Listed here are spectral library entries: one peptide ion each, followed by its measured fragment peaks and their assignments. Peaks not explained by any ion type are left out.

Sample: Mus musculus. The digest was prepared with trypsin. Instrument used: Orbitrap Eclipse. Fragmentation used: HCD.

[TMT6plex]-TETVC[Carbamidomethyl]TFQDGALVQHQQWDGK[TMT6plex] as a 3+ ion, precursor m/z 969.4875
110.071 519 imm(H)
120.081 435 imm(F)
133.043 69 imm(C(cam))
159.092 63 imm(W)
230.170 879 tag ion
244.092 211 internal-QD
262.085 60 internal-C[Carbamidomethyl]T
266.124 265 internal-QH
276.134 97 internal-FQ
301.114 109 internal-QDG
303.222 81 a1
331.217 199 b1
376.275 154 y1
394.183 114 internal-QHQ
432.265 111 a2
433.297 999 y2
460.260 419 b2
533.312 147 a3
543.297 141 b3-18
548.323 308 y3
561.307 721 b3
632.380 174 a4
642.365 110 b4-18
660.376 575 b4
734.402 192 y4
792.411 135 a5
820.406 493 b5
845.434 104 y5-17
862.460 116 y5
893.457 99 a6
903.442 231 b6-18
921.452 357 b6
973.491 99 y6-17
990.518 61 y6
1040.527 74 a7
1050.511 88 b7-18
1068.521 181 b7
1311.604 112 b9
1368.623 100 b10
1411.670 69 a11
1439.663 101 b11
Confidence: almost certain, 99%

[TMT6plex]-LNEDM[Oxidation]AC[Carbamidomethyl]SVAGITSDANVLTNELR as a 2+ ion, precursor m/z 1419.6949
158.092 82 y1-17
175.119 310 y1
186.087 57 internal-AN
215.139 37 internal-IT
216.098 62 internal-TN
226.082 35 internal-NE-18
230.170 999 tag ion
244.093 83 internal-NE
271.176 72 y2-17
285.156 60 internal-ANV
288.203 273 y2
315.259 292 a1
343.254 280 b1
345.140 60 internal-TNE
417.245 39 y3
429.302 101 a2
457.297 245 b2
458.224 39 internal-LTNE
514.262 66 y4-17
531.288 69 y4
558.345 208 a3
586.339 173 b3
632.336 88 y5
673.372 154 a4
701.366 683 b4
745.420 71 y6
784.403 141 b5-64
844.488 36 y7
855.441 98 b6-64
941.505 53 y8-17
958.530 35 y8
987.475 85 y19-17^2
1015.471 89 b7-64
1029.568 474 y9
1102.501 82 b8-64
1201.571 49 b9-64
1202.573 54 b9-64 M+1
1231.625 59 y11
1272.608 55 b10-64
1329.629 41 b11-64
1330.631 58 b11-64 M+1
1332.673 51 y12
1333.674 59 y12 M+1
1502.776 58 y14
1573.814 43 y15
1574.816 61 y15 M+1
Confidence: almost certain, 99%